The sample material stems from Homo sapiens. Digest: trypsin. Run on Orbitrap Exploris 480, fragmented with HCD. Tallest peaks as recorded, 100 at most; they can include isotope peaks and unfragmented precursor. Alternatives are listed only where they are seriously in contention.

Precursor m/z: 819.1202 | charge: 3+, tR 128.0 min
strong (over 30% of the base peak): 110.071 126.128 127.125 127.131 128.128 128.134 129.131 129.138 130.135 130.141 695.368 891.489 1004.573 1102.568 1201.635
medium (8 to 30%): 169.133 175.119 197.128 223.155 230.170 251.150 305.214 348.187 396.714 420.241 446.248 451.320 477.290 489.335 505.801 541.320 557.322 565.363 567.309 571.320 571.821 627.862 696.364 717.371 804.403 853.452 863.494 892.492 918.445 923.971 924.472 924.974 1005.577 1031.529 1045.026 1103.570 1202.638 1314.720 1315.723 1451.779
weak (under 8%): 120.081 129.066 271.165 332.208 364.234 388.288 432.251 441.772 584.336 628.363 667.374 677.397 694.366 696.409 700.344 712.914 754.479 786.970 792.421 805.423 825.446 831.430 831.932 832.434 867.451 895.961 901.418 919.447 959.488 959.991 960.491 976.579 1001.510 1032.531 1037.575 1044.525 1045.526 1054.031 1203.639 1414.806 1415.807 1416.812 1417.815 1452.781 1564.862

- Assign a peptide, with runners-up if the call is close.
  [+304.2071]-DFQPVLHLVALNSPLSGGMR
Posterior probability: 99%

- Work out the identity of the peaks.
  imm H = 110.071 | imm F = 120.081 | reporter ion = 126.128 | reporter ion = 127.125 | reporter ion = 127.131 | reporter ion = 128.128 | reporter ion = 128.134 | reporter ion = 129.131 | reporter ion = 129.138 | reporter ion = 130.135 | reporter ion = 130.141 | internal-PV-CO = 169.133 | y1 = 175.119 | internal-PV = 197.128 | internal-LH-CO = 223.155 | internal-LH = 251.150 | tag ion = 305.214 | internal-LHL = 364.234 | b1 = 420.241 | b2 = 567.309 | b7²⁺ = 571.320 | b7²⁺ iso1 = 571.821 | b8²⁺ = 627.862 | b8²⁺ iso1 = 628.363 | a3 = 667.374 | b9²⁺ = 677.397 | b3 = 695.368 | y7-NH3 = 700.344 | b10²⁺ = 712.914 | y7 = 717.371 | b4 = 792.421 | y8 = 804.403 | a5 = 863.494 | b5 = 891.489 | b5 iso1 = 892.492 | y9-NH3 = 901.418 | y9 = 918.445 | y9 iso1 = 919.447 | a6 = 976.579 | b6 = 1004.573 | b6 iso1 = 1005.577 | y10 = 1031.529 | y10 iso1 = 1032.531 | y11 = 1102.568 | y11 iso1 = 1103.570 | y12 = 1201.635 | y12 iso1 = 1202.638 | y12 iso2 = 1203.639 | y13 = 1314.720 | y13 iso1 = 1315.723 | y14 = 1451.779 | y14 iso1 = 1452.781 | y15 = 1564.862

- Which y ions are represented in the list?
  y1, y7, y8, y9, y10, y11, y12, y13, y14 and y15.

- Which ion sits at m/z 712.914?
  m/z 712.914 = b10²⁺; the first 10 residues (DFQPVLHLVA), charge 2+.